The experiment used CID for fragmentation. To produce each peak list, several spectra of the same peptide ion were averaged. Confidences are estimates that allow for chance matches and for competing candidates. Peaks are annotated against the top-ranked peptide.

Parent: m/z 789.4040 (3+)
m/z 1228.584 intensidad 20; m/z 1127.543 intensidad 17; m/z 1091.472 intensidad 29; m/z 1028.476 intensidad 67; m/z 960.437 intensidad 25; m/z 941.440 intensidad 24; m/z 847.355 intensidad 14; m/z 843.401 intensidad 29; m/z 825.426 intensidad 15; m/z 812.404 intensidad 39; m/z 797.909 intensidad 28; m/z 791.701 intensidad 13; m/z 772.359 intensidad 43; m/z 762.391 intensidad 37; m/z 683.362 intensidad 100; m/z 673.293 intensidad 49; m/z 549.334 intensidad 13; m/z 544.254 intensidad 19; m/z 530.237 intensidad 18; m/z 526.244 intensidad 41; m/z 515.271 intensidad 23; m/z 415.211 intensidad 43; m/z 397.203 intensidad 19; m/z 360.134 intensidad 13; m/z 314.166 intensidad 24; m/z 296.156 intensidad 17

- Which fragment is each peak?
  - 515.271: y5+
- 683.362: y7+ +PA
- 812.404: y8+ +E
- 941.440: y9+ +E
- 1028.476: y10+ +S
- 1127.543: y11+ +V
- 1228.584: y12+ +T
- 762.391: y15++ +PVV
- 797.909: y16++ +A
- 314.166: b3+ +(+42.01)-ATV
- 415.211: b4+ +T
- 544.254: b5+ +E
- 673.293: b6+ +E
- 772.359: b7+ +V
- 843.401: b8+ +A
- 296.156: b3-H2O+
- 397.203: b4-H2O+
- 526.244: b5-H2O+
- 360.134: int. TEE

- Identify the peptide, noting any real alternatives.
  (+42.01)-ATVTEEVAPVVTVSEEPAPEAAK
Reliability: near certain, 99%

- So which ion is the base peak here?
  Identity of m/z 683.362: y7+ - the last 7 residues (PAPEAAK), charge 1+.